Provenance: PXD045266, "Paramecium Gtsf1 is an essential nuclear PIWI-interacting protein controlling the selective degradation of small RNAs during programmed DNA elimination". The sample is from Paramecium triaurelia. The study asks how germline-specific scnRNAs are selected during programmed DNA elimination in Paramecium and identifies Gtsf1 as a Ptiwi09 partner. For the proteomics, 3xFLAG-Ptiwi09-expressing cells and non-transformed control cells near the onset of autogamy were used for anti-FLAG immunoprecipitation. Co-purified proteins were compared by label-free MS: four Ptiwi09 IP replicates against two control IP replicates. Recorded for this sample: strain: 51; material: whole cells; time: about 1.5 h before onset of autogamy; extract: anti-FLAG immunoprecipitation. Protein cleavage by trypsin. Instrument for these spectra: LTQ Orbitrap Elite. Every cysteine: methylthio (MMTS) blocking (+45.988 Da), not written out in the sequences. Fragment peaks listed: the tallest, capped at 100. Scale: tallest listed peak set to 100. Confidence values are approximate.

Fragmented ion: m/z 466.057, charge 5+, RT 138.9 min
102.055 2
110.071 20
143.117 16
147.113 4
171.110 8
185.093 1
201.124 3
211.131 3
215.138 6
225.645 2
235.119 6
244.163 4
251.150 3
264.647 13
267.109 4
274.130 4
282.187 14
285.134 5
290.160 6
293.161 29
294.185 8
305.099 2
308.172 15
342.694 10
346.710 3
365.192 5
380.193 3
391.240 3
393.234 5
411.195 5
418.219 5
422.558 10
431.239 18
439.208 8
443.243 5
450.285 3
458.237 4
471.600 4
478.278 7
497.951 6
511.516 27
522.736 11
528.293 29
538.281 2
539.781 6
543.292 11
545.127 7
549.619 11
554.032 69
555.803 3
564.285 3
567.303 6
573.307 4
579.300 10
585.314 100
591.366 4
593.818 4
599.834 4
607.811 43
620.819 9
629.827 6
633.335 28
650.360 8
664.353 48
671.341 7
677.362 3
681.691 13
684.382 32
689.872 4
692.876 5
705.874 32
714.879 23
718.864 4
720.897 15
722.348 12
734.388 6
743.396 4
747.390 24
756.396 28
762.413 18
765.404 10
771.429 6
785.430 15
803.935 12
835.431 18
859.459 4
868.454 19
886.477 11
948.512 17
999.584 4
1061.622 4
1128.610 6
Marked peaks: 147.113 y1, 294.185 y2, 431.239 y3, 528.293 y4, 264.647 y4++, 585.314 y5, 293.161 y5++, 684.382 y6, 342.694 y6++, 785.430 y7, 886.477 y8, 1128.610 y10, 633.335 y11++, 422.558 y11+++, 689.872 y12++, 497.951 y13+++, 803.935 y14++, 868.454 y15++, 579.300 y15+++, 681.691 y18+++, 171.110 b2, 211.131 b4++, 478.278 b5, 591.366 b6, 835.431 b8, 418.219 b8++, 948.512 b9, 599.834 b11++, 664.353 b12++, 443.243 b12+++, 720.897 b13++, 771.429 b14++, 555.803 y10-H2O++, 859.459 y15-H2O++, 762.413 b14-H2O++, 143.117 a2, 450.285 a5, 201.124 TV internal, 215.138 IT internal, 235.119 PH internal, 251.150 IH internal, 267.109 HE internal, 285.134 HF internal, 308.172 GIH internal, 365.192 GIHG internal, 380.193 IHE internal, 439.208 GPHF internal, 102.055 immonium E, 110.071 immonium H
Candidates, best first: {"LGIHGIEDLIHEITTVGPHFK": "confident"}
Modifications: none
Theoretical neutral mass: 2325.2481 Da
Intensity explained: 59%
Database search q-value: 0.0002
Source protein: 60S ribosomal protein L7 (POCTA_138.1.T1490041, A0A8S1YDJ6)
Location: 182-202
Neutral mass: 2325.249 Da